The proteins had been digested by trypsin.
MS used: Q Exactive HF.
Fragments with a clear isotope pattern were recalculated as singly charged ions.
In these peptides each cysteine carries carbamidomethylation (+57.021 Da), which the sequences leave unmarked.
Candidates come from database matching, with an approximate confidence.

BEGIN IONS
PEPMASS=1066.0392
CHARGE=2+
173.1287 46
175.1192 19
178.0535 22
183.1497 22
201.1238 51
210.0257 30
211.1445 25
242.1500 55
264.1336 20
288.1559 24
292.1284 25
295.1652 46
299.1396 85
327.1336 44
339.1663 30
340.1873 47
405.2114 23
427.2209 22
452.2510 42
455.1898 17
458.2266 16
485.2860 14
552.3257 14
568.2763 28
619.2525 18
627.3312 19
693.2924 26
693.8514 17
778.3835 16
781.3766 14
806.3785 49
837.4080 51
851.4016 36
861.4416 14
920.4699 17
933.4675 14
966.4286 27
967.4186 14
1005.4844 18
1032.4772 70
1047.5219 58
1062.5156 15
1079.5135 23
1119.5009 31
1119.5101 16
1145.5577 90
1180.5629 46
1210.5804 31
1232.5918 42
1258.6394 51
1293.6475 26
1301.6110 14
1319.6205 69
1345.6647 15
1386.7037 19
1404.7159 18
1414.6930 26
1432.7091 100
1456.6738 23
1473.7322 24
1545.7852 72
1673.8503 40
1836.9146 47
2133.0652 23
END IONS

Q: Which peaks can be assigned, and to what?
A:
  173.1287 a2
  201.1238 b2
  288.1559 b3
  295.1652 y2
  340.1873 int(PLE)
  405.2114 int(LQY)
  427.2209 int(SPLE)
  455.1898 int(QYY)
  458.2266 y3
  568.2763 y4-H2O
  627.3312 b6
  693.2924 int(PHSQNE)
  861.4416 b8
  1301.6110 b12-H2O
  1319.6205 b12
  1404.7159 a13
  1414.6930 b13-H2O
  1432.7091 b13
  1545.7852 b14
  1673.8503 b15
  1836.9146 b16

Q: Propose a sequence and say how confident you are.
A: SLSPLEPHSQNEILQYYL (prob. 99%)

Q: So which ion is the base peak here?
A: m/z 1432.7091: b13, the first 13 residues (SLSPLEPHSQNEI), charge 1+.

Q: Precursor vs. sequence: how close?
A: The calculated m/z comes out at 1066.0389, for an error of +0.2 ppm.

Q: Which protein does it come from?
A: N-terminal acetyltransferase A complex subunit NAT1 (NAT1, P12945, Saccharomyces cerevisiae), residues 837 to 854.

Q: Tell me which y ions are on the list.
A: y2 and y3.